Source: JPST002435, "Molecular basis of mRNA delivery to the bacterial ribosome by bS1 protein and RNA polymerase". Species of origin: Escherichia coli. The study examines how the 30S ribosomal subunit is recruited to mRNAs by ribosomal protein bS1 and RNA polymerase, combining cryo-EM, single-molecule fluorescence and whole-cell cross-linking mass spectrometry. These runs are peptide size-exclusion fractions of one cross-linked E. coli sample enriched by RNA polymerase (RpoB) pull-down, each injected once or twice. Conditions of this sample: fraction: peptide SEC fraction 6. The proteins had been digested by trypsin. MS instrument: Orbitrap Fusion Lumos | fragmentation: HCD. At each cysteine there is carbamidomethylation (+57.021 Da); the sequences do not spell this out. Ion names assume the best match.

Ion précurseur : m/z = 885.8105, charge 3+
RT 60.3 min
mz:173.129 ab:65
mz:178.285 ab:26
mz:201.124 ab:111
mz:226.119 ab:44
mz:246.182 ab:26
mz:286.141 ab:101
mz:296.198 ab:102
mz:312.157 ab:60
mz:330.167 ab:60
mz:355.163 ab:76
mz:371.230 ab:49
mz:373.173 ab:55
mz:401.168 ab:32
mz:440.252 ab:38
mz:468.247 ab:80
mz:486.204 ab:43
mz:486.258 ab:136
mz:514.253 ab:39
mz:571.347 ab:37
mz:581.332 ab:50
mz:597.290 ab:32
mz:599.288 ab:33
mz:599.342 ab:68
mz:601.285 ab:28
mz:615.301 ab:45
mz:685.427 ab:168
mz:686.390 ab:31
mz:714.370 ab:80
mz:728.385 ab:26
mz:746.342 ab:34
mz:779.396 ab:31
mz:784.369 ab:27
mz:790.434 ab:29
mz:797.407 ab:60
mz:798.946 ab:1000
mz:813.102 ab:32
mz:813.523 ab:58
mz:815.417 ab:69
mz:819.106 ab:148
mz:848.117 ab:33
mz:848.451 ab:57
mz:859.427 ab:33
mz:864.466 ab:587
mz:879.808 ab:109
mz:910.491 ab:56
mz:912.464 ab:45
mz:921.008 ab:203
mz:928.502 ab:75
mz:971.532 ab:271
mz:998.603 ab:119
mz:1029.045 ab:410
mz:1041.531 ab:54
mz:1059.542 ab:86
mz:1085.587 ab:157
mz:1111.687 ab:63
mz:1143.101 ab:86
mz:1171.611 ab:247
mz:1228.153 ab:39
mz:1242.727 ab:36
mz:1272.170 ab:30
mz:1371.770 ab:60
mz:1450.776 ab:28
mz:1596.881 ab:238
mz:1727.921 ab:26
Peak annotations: none
Suggested sequence: unassigned
Observed mass: 2654.410 Da